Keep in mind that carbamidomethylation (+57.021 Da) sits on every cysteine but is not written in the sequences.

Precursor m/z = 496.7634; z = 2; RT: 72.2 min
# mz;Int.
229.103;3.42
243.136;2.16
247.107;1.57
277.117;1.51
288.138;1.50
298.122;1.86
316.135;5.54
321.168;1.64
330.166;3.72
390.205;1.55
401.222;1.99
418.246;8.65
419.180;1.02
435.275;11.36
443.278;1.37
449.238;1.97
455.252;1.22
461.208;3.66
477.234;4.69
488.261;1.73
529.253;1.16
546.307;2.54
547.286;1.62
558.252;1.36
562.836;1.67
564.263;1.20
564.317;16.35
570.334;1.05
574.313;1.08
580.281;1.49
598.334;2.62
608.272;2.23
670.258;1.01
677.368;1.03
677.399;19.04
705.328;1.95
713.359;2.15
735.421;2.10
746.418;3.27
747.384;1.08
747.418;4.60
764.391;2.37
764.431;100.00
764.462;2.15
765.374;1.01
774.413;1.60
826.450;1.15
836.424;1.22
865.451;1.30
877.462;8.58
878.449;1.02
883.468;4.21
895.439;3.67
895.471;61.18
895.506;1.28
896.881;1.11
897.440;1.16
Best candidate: PMSLEFIR (confidence 0.99)
Formula: C45H73N11O12S; Share of listed intensity explained: 84%; Cleavages seen: 6 of 7; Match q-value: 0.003; Order not shown by the fragments: I7-R8
Assigned peaks: 764.431 y6, 895.471 y7, 677.399 y5, 564.317 y4, 435.275 y3, 418.246 y3-NH3, 877.462 y7-H2O, 316.135 b3, 477.234 int(SLEF), 747.418 y6-NH3, 330.166 int(SLE), 461.208 int(MSLE), 229.103 b2, 746.418 y6-H2O, 546.307 y4-H2O, 243.136 int(LE), 705.328 b6, 298.122 b3-H2O, 488.261 precursor-NH3++, 547.286 y4-NH3, 390.205 int(LEF), 277.117 int(EF), 288.138 a3, 558.252 b5, 878.449 y7-NH3

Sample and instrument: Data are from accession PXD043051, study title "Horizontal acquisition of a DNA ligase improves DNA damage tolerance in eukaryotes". Sample origin: Adineta vaga. Experimental condition: material: whole animal soluble protein extract. Digestion was done with trypsin. Instrument | timsTOF Pro.